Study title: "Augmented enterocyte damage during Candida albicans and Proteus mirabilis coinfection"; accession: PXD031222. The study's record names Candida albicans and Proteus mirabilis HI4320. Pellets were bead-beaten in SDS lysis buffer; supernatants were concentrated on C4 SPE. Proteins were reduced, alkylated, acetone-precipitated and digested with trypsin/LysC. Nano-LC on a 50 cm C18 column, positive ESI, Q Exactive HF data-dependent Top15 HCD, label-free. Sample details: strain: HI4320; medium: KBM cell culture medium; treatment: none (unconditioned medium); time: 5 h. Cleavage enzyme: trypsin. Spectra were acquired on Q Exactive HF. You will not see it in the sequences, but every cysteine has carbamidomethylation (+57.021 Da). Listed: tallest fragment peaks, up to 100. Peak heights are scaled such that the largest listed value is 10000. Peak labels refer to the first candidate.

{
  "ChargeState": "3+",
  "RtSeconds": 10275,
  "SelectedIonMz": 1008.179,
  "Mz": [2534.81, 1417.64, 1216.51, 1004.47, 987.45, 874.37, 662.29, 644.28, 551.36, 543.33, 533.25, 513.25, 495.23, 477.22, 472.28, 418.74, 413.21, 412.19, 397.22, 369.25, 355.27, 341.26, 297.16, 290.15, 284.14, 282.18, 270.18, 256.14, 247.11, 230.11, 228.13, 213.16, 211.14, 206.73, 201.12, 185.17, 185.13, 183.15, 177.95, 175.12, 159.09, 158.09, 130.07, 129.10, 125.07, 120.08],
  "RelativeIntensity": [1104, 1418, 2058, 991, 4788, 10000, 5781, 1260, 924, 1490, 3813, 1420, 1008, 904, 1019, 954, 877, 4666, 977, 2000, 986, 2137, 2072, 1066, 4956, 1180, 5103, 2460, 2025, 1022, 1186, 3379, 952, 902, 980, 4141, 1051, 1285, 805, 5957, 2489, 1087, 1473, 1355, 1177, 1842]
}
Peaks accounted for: y(1) +R at 175.12, y(2) +D at 290.15, y(4) +GW at 533.25, y(5) +E at 662.29, y(7) +PD at 874.37, y(8) +L at 987.45, y(10) +ND at 1216.51, b(2) +VI at 213.16, b(3) +G at 270.18, b(4) +V at 369.25, y(1)-NH3 at 158.09, y(5)-H2O at 644.28, a(2) at 185.17, a(4) at 341.26, int LP-CO at 183.15, int IA at 185.13, int SI at 201.12, int LP at 211.14, int IN at 228.13, int QT at 230.11, int PW-CO at 256.14, int ALP at 282.18, int PW at 284.14, int PWQ at 412.19, int PWQT at 513.25, imm(W) at 159.09
Proposed sequence: VIGVINSIALPWQTNSLNDLPDEGWDR, good
Bonds covered: 10 of 26; Residues whose order the peaks leave open: V1-I2, I5-L17, N18-D19, P21-D22, G24-W25